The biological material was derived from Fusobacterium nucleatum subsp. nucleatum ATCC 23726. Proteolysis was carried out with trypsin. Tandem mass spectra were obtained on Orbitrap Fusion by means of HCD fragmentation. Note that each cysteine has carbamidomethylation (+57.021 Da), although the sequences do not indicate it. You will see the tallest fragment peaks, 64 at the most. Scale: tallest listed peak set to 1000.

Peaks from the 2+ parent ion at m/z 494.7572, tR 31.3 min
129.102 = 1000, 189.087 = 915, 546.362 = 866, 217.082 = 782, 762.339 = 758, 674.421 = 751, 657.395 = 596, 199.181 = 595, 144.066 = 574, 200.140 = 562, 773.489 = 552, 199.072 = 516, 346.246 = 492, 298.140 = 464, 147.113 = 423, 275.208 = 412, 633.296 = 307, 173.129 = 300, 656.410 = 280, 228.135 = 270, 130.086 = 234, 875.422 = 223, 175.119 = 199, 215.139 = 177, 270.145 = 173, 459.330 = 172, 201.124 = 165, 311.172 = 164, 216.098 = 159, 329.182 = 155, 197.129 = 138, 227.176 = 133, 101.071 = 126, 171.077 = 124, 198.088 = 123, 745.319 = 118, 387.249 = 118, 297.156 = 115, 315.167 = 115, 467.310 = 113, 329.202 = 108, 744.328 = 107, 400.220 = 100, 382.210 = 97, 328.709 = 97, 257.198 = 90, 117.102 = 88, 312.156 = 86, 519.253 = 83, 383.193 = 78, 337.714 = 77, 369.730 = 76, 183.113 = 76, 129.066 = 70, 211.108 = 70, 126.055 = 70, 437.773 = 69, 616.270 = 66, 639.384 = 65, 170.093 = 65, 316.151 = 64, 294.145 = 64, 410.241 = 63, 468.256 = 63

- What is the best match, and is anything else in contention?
  1. LLENNTER: 99%

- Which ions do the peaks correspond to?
  y1 at 175.12 | a2 at 199.18 | b2 at 227.18 | y4 at 519.25 | y5-NH3 at 616.27 | y5 at 633.30 | y6-H2O at 744.33 | y6-NH3 at 745.32 | y6 at 762.34 | y7 at 875.42
Further peaks fit a co-eluting peptide: DTVQSIAKK (2+, m/z 495.29): y1 at 147.11 | b2 at 217.08 | y2 at 275.21 | b3 at 316.15 | y3 at 346.25 | y4 at 459.33 | y5 at 546.36 | y6 at 674.42 | y7 at 773.49